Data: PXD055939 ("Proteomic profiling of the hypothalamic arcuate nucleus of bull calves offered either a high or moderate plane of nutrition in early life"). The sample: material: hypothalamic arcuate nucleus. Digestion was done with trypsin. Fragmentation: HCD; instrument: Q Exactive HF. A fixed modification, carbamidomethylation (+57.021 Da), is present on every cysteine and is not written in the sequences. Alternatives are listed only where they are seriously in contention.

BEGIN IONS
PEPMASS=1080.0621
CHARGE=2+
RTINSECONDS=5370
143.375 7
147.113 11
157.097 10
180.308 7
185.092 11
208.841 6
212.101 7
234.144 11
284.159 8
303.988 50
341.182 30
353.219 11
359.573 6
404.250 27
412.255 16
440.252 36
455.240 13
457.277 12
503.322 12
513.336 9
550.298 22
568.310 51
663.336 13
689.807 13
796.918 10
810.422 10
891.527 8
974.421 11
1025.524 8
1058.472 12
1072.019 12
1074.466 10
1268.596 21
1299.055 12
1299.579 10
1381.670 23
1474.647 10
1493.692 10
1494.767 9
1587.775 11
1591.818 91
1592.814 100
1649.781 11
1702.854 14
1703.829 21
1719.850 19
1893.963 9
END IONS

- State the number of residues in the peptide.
  Its length is 20 residues.

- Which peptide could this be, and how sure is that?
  {"SPVGVQPILNENTFCVGLSK": 0.99}

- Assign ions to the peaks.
  147.11 y1+
157.10 a2+
185.09 b2+
234.14 y2+
284.16 b3+
341.18 b4+
353.22 internal PVGV
404.25 y4+
412.26 a5+
440.25 b5+
503.32 y5+
550.30 b6-H2O+
568.31 b6+
810.42 y7+
891.53 b9+
1025.52 y9+
1268.60 y11+
1381.67 y12+
1494.77 y13+
1591.82 y14+
1592.81 y14+ isotope
1702.85 y15-NH3+
1719.85 y15+

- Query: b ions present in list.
  b2, b3, b4, b5, b6 and b9.

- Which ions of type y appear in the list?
  y1, y2, y4, y5, y7, y9, y11, y12, y13, y14 and y15.